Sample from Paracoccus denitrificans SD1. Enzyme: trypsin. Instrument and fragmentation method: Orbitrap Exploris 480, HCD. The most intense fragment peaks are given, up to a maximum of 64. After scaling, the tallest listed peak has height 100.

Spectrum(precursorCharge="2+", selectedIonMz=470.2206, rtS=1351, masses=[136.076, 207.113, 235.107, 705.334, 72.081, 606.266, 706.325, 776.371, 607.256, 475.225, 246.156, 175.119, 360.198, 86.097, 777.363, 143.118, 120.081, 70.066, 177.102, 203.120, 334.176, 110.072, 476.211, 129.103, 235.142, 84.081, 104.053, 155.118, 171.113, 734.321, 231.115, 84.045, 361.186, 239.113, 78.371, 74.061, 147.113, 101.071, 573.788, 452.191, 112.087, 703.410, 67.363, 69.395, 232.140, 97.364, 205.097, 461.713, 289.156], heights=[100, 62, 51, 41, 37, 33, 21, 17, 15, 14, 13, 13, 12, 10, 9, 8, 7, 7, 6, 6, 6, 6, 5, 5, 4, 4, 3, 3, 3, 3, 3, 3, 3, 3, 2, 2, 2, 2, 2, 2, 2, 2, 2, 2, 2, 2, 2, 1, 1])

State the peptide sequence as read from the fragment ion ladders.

The precursor m/z of 470.2206 at charge 2+ translates to a neutral mass of 938.427 Da.

The y series is read from the C-terminus and starts from water plus a proton (19.018):
y1 175.119: +156.101 = R
y2 246.156: +71.037 = A
y3 360.198: +114.042 = N
y4 475.225: +115.027 = D
y5 606.266: +131.041 = M
y6 705.334: +99.068 = V
y7 776.371: +71.037 = A
Remaining mass between the last y ion and MH+: 163.06 = Y

With a proton (1.007) as the starting point, the b ladder from the N-terminus reads:
b2 235.107: +234.100 = possibly A + Y, or F + S, or H + P (order not shown)
b3 334.176: +99.069 = V

The peptide matched here is YAVMDNAR; its mass is calculated as 938.428 Da.

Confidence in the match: high
Peak labels: 175.119 is y1; 246.156 is y2; 360.198 is y3; 475.225 is y4; 606.266 is y5; 705.334 is y6; 776.371 is y7; 235.107 is b2; 334.176 is b3; 207.113 is a2; 143.118 is internal AV-CO; 171.113 is internal AV; 203.120 is internal VM-CO; 231.115 is internal VM; 72.081 is imm. V; 104.053 is imm. M; 112.087 is imm. R-NH3; 136.076 is imm. Y